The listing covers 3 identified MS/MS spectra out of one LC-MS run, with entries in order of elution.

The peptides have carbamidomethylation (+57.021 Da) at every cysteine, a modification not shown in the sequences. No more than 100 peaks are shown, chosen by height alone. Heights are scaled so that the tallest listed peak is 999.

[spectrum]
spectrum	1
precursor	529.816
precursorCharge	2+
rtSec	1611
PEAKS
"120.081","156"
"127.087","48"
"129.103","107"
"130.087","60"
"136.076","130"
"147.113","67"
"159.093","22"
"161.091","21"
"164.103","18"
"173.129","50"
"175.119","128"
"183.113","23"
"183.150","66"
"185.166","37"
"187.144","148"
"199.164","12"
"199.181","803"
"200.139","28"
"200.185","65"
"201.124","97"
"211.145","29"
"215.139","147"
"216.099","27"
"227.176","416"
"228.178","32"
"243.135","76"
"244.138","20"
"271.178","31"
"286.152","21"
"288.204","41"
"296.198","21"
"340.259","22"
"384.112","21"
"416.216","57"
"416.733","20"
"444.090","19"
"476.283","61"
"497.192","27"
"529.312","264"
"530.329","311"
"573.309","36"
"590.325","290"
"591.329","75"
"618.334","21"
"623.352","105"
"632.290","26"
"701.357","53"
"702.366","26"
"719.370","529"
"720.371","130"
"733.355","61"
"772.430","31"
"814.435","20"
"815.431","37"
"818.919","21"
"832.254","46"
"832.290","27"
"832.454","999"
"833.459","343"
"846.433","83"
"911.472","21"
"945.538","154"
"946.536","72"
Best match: LLLENSTIR (99%)
Fragment matches:
175.12	y_1
187.14	int(TI-CO)
199.18	a_2
200.19	a_2 isotope
215.14	int(TI)
227.18	b_2
228.18	b_2 isotope
243.14	int(LE)
244.14	int(LE) isotope
271.18	y_2-NH3
288.20	y_2
340.26	b_3
416.22	int(NSTI)
416.73	y_7++
476.28	y_4
590.33	y_5
591.33	y_5 isotope
701.36	y_6-H2O
702.37	y_6-H2O isotope
719.37	y_6
720.37	y_6 isotope
814.44	y_7-H2O
815.43	y_7-NH3
832.45	y_7
833.46	y_7 isotope
945.54	y_8
946.54	y_8 isotope

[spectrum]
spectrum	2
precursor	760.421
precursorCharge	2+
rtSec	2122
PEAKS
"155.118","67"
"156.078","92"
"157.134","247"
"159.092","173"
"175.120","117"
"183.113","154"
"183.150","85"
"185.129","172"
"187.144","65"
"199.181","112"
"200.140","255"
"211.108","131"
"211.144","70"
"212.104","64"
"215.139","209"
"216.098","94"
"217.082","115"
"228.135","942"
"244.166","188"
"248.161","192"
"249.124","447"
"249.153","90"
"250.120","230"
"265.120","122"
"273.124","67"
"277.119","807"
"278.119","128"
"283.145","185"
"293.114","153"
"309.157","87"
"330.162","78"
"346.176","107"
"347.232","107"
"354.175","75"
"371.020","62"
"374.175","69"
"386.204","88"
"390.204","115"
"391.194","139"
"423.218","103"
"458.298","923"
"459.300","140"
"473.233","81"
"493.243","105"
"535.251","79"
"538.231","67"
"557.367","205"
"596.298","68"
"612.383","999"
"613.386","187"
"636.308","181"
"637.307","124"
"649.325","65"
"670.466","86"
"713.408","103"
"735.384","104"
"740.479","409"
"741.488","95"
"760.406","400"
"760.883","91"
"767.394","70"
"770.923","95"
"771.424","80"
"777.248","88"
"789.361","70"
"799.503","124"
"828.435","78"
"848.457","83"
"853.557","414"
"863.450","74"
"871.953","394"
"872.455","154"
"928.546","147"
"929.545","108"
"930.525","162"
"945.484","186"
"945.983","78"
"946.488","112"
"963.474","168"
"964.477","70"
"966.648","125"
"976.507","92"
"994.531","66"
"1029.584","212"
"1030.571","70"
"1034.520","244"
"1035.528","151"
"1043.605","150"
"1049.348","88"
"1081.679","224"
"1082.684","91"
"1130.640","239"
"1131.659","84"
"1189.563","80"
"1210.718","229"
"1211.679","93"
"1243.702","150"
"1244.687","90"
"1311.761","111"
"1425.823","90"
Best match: FELTTEEIVPITK (99%)
Fragment matches:
248.16	y_2
249.12	a_2
277.12	b_2
390.20	b_3
458.30	y_4
459.30	y_4 isotope
473.23	b_4-H2O
557.37	y_5
799.50	y_7
928.55	y_8
929.55	y_8 isotope
963.47	b_8
964.48	b_8 isotope
1029.58	y_9
1130.64	y_10
1243.70	y_11
Likely also present: INYFSDDNTEDIIKPLNLR, 3+, precursor 760.73. Ions: y_1 175.12, b_2 228.14, y_5 612.38, y_6 740.48, y_8 966.65, y_9 1081.68, y_10 1210.72, y_11 1311.76

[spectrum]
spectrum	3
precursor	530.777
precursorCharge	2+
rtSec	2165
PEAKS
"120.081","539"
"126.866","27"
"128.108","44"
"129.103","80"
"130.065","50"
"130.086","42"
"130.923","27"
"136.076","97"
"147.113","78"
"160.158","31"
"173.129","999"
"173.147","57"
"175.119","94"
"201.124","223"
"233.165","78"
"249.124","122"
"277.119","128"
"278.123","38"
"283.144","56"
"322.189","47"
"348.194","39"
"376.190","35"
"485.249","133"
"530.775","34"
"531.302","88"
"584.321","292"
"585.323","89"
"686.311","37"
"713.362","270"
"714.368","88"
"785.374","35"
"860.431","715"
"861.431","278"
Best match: SIFEVYFR (99%)
Fragment matches:
120.08	F immonium
136.08	Y immonium
173.13	a_2
175.12	y_1
201.12	b_2
249.12	int(FE-CO)
277.12	int(FE)
278.12	int(FE) isotope
322.19	y_2
348.19	b_3
376.19	int(FEV)
485.25	y_3
530.78	prec++
584.32	y_4
585.32	y_4 isotope
713.36	y_5
714.37	y_5 isotope
860.43	y_6
861.43	y_6 isotope

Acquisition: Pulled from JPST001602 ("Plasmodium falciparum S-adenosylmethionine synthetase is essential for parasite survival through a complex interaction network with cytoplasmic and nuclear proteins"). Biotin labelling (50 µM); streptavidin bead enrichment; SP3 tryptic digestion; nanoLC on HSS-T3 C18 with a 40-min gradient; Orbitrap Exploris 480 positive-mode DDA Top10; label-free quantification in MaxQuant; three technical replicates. The peptides come from proteins digested with trypsin. MS2 fragmentation method: HCD.